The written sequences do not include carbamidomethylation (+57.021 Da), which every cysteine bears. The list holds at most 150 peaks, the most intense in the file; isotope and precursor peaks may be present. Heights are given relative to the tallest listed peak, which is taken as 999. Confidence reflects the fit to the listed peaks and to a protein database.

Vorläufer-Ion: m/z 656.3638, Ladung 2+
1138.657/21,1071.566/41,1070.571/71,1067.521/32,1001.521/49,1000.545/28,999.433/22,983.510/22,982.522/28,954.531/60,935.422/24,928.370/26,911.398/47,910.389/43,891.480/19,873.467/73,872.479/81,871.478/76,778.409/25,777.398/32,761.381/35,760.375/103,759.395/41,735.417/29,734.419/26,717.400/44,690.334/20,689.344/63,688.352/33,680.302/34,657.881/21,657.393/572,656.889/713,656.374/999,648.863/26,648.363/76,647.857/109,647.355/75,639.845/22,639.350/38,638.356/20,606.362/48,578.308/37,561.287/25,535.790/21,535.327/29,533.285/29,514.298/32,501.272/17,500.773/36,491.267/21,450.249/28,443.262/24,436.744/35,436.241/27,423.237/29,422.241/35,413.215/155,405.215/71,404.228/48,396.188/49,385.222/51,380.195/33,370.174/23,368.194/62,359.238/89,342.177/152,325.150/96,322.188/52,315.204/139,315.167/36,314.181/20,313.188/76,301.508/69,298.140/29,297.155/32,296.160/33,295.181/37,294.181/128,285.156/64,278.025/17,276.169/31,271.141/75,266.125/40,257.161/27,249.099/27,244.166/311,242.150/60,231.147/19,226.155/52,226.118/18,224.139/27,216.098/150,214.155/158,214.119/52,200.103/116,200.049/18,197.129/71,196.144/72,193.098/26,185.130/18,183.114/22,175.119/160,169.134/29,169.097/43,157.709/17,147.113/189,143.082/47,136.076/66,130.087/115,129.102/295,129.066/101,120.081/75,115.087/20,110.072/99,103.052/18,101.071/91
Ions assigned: {"147.113": "y1 +K", "294.181": "y2 +F", "422.241": "y3 +Q", "535.327": "y4 +I", "606.362": "y5 +A", "734.419": "y6 +Q", "871.478": "y7 +H", "436.241": "y7++", "1070.571": "y9 +AQ", "535.790": "y9++", "242.150": "b2 +QI", "313.188": "b3 +A", "578.308": "b5 +QH", "777.398": "b7 +QA", "129.102": "y1-H2O", "130.087": "y1-NH3", "276.169": "y2-H2O", "404.228": "y3-H2O", "405.215": "y3-NH3", "717.400": "y6-NH3", "982.522": "y8-NH3", "224.139": "b2-H2O", "296.160": "b3-NH3", "423.237": "b4-H2O", "688.352": "b6-H2O", "689.344": "b6-NH3", "759.395": "b7-H2O", "760.375": "b7-NH3", "380.195": "b7-H2O++", "872.479": "b8-H2O", "873.467": "b8-NH3", "436.744": "b8-H2O++", "1000.545": "b9-H2O", "1001.521": "b9-NH3", "500.773": "b9-H2O++", "101.071": "a1", "214.155": "a2", "647.355": "prec-H2O++", "647.857": "prec-NH3++", "450.249": "int. IAQH", "110.072": "immonium H", "120.081": "immonium F", "501.272": "b9-H2O++ isotope", "648.363": "prec-NH3++ isotope", "648.863": "prec-NH3++ 2nd isotope", "761.381": "b7-NH3 isotope", "1071.566": "y9 isotope"}
Candidate: QIAQHQAIQFK
Assignment confidence: high
Modified residues: none; Formula: C59H94N18O16; Monoisotopic mass: 1310.7095 Da; Backbone bonds with an ion: 9 of 10; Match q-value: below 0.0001; Precursor neutral mass: 1310.713 Da; Order taken from the database: Q1-I2

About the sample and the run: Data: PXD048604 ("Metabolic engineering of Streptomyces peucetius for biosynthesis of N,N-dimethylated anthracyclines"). This one is from Streptomyces peucetius subsp. caesius. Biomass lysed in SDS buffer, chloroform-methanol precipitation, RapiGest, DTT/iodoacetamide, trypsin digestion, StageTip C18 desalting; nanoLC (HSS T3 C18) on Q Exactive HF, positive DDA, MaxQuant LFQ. Digestion of the proteins employed trypsin. MS2 spectra: HCD, acquired on Q Exactive HF.